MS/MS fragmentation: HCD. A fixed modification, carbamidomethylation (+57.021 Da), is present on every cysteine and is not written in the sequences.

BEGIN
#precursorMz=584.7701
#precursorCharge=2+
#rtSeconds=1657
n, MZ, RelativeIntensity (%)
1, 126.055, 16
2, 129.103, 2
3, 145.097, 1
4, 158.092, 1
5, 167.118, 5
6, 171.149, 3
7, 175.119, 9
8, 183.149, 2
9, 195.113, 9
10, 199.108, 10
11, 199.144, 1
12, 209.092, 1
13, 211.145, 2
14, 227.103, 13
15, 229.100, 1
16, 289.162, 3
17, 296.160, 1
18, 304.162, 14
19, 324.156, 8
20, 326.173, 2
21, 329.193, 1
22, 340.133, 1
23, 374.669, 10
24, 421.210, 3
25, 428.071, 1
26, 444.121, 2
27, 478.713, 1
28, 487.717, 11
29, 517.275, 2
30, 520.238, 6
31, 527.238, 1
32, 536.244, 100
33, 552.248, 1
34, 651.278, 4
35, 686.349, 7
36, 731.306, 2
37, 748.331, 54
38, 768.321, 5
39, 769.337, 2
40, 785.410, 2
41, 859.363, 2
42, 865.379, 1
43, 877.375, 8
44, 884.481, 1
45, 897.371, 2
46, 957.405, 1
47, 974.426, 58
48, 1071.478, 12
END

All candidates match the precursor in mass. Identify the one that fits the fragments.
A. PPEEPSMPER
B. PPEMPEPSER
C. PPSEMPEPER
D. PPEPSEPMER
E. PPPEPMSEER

Chosen: E (PPPEPMSEER).

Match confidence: very strong, 99%
Labelled peaks: 158.092 [y1-NH3]; 167.118 [a2]; 175.119 [y1]; 195.113 [b2]; 199.108 [int. PE-CO]; 209.092 [int. PE-H2O]; 227.103 [int. PE]; 229.100 [int. PM]; 304.162 [y2]; 324.156 [int. PPE]; 374.669 [y6++]; 421.210 [b4]; 478.713 [y8-H2O++]; 487.717 [y8++]; 520.238 [y4]; 527.238 [y9-H2O++]; 536.244 [y9++]; 552.248 [int. PPEPM]; 651.278 [y5]; 731.306 [y6-NH3]; 748.331 [y6]; 859.363 [y7-H2O]; 865.379 [b8]; 877.375 [y7]; 957.405 [y8-NH3]; 974.426 [y8]; 1071.478 [y9]